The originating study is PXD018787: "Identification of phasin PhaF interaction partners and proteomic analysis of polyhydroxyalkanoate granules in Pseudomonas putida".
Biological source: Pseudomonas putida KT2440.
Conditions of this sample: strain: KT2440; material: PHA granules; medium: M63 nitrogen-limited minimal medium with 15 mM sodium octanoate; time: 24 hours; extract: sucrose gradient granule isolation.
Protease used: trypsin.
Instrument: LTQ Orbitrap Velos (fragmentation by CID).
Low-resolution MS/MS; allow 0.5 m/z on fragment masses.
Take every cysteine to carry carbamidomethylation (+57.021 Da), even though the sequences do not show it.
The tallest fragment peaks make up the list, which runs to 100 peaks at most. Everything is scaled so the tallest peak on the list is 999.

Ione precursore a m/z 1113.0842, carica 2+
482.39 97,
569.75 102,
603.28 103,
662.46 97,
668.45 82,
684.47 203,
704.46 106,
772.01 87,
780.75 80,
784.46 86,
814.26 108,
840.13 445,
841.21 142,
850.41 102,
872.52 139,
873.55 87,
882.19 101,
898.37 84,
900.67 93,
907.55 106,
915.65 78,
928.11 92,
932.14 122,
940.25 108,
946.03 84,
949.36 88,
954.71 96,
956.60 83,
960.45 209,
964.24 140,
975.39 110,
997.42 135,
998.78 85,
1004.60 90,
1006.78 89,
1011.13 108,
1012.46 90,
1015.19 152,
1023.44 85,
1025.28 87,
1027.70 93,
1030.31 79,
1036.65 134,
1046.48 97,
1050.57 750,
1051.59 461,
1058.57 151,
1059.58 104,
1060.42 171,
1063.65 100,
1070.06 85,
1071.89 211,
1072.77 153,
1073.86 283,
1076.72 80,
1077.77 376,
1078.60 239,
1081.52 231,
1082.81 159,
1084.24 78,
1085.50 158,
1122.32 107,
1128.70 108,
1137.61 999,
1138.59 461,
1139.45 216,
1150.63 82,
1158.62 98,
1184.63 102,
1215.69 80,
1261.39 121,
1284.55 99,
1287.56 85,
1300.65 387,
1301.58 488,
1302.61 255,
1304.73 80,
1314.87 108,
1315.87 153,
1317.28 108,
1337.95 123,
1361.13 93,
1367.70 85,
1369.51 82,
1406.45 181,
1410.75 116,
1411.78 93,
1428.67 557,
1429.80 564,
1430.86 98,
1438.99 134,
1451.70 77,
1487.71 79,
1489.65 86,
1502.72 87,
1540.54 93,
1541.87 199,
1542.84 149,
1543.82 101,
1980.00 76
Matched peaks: 1137.61: y10, 1050.57: y9, 1429.80: y12 13C, 1428.67: y12, 1051.59: y9 13C, 1138.59: y10 13C, 840.13: y7, 1300.65: y11, 684.47: b6, 1541.87: y13, 1542.84: y13 13C, 841.21: y7 13C, 1410.75: y12-H2O, 907.55: b8-H2O, 1158.62: b10-NH3, 482.39: y4, 1411.78: y12-H2O 13C, 1367.70: b12-H2O, 998.78: y17^2, 1980.00: b17
Proposed sequence: NDVLELIQYSPITEQVHAR
Chance of being right: 0.90
PTMs: none
Calculated monoisotopic mass: 2224.1488 Da
Precursor mass error: +2.3 ppm
Backbone bonds with an ion: 9 of 18
Protein match: Poly(3-hydroxyalkanoate) polymerase 1 (phaA, Q88D25)
Residues: 198-216
Species: Pseudomonas putida
Observed mass: 2224.154 Da
Residues the ladder does not order: N1-D2, V3-L6, P11-I12, T13-Q15, V16-H17, A18-R19